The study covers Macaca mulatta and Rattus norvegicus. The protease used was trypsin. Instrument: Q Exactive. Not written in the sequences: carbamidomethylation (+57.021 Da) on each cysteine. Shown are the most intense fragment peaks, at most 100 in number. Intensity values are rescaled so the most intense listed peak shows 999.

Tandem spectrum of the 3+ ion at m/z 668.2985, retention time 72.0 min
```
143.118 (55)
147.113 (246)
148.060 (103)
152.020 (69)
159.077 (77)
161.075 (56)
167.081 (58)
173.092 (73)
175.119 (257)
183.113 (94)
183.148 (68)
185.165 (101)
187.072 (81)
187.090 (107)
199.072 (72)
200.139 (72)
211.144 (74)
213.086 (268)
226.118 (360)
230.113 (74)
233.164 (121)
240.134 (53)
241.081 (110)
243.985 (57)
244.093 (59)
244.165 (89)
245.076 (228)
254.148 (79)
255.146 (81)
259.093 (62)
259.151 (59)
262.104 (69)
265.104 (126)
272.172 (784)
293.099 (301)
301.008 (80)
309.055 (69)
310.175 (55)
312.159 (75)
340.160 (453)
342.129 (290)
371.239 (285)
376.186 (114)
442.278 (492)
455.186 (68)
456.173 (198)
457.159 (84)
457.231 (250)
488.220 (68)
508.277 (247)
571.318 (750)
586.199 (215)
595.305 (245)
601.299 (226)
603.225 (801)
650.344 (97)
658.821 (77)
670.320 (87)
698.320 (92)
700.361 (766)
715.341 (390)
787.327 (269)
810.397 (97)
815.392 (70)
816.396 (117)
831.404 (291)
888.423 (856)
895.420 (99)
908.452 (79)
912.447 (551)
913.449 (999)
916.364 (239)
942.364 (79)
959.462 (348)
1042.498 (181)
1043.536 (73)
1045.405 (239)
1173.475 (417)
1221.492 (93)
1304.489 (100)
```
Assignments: 175.119 (y1), 272.172 (y2), 371.239 (y3), 442.278 (y4), 571.318 (y5), 700.361 (y6), 831.404 (y7), 888.423 (y8), 959.462 (y9), 200.139 (b2), 255.146 (y2-NH3), 183.113 (b2-NH3), 244.093 (int. GGE)
Top candidate: KANGGEGGDEEAGMEEAVPR
Confidence: high
Modifications: none
Elemental formula: C79H127N25O34S
Precursor error: +1.9 ppm
Matched intensity: 31%
Cleavages seen: 10 of 19
Source protein: CDC42 effector protein 4 (CDC42EP4, F7F354)
Location: 146-165
Species: Macaca mulatta
Order not shown by the fragments: K1-A2, N3-E11